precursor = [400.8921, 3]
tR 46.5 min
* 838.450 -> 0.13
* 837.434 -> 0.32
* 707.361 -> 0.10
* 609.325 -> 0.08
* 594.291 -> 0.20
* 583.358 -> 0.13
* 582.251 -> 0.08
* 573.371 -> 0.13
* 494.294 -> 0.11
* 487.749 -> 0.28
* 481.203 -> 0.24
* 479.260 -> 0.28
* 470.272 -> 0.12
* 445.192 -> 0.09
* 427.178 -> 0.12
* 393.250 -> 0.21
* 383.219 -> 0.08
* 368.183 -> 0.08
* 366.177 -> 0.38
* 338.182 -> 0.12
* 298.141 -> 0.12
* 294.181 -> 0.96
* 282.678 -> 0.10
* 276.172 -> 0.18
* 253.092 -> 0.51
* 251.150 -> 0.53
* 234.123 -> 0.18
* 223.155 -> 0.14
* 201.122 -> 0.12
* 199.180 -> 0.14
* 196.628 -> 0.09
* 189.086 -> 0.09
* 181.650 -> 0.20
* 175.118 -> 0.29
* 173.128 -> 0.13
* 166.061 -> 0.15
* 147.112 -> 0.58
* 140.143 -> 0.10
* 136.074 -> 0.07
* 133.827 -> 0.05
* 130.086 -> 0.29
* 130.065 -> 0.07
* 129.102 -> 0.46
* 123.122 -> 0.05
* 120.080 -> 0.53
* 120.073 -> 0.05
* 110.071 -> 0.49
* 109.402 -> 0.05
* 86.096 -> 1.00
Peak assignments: [(86.096, "immonium L/I"), (110.071, "immonium H"), (120.080, "immonium F"), (129.102, "y1-18"), (130.086, "y1-17"), (147.112, "y1"), (173.128, "internal TV-28"), (199.180, "a2"), (201.122, "internal TV"), (223.155, "internal LH-28"), (251.150, "internal LH"), (253.092, "internal HD"), (276.172, "y2-18"), (294.181, "y2"), (366.177, "internal LHD"), (393.250, "y3"), (445.192, "internal DLDT"), (479.260, "b4"), (481.203, "internal HDLD"), (487.749, "y8^2"), (494.294, "y4"), (609.325, "y5"), (837.434, "y7")]
Interpretation: ILHDLDTVFK
How sure: 99%
Alternative assignments: -
Elemental formula: C56H89N13O16
Bonds covered: 8 of 9
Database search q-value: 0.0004

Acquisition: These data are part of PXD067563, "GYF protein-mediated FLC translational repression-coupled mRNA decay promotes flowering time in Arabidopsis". Source organism: Arabidopsis thaliana. The sample: material: seedlings; time: 1 week old; genotype: wild type; treatment: GFP-Trap pull-down; extract: GFP-Trap immunoprecipitate, on-bead digest. Digested with trypsin. Measured on Orbitrap Eclipse (HCD).